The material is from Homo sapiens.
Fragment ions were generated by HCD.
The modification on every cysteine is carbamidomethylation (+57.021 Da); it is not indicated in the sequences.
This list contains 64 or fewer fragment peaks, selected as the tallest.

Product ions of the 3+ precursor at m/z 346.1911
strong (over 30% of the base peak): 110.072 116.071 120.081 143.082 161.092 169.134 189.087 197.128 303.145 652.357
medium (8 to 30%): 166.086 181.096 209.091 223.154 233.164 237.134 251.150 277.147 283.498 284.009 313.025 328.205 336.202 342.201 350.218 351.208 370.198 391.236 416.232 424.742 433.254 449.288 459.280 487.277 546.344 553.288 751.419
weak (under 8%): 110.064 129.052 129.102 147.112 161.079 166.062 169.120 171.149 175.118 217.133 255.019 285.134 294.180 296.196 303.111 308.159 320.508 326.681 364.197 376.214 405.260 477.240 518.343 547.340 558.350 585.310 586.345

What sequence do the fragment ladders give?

Neutral mass 1035.551 Da (precursor m/z 346.1911, 3+).

Beginning at water plus a proton (19.018), read the y ions from the C-terminus:
y1 166.086: +147.068 = F
y2 303.145: +137.059 = H
y3 416.232: +113.087 = L/I
y4 553.288: +137.056 = H
y5 652.357: +99.069 = V
y6 751.419: +99.062 = V
From the final y ion to the full peptide (MH+): 285.14 = tentatively E + R, or V + W, order unknown

Combined: [285.14 Da]VVHLHF. These steps give only the mass of each gap. Leu and Ile weigh the same, so both are written L.

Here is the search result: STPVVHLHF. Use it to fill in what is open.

Gap 285.14 -> STP (285.132)
Peptide mass: 1035.550 Da (calculated).

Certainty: 99%
Peak assignments: 110.072 [Imm-H]; 120.081 [Imm-F]; 161.092 [a2]; 166.086 [y1]; 189.087 [b2]; 277.147 [y4^2+]; 283.498 [y7^3+]; 285.134 [y2-H2O]; 296.196 [int. PVV]; 303.145 [y2]; 326.681 [y5^2+]; 336.202 [int. VVH]; 350.218 [int. VHL]; 376.214 [y6^2+]; 416.232 [y3]; 424.742 [y7^2+]; 433.254 [int. PVVH]; 449.288 [int. VVHL]; 487.277 [int. VHLH]; 553.288 [y4]; 652.357 [y5]; 751.419 [y6]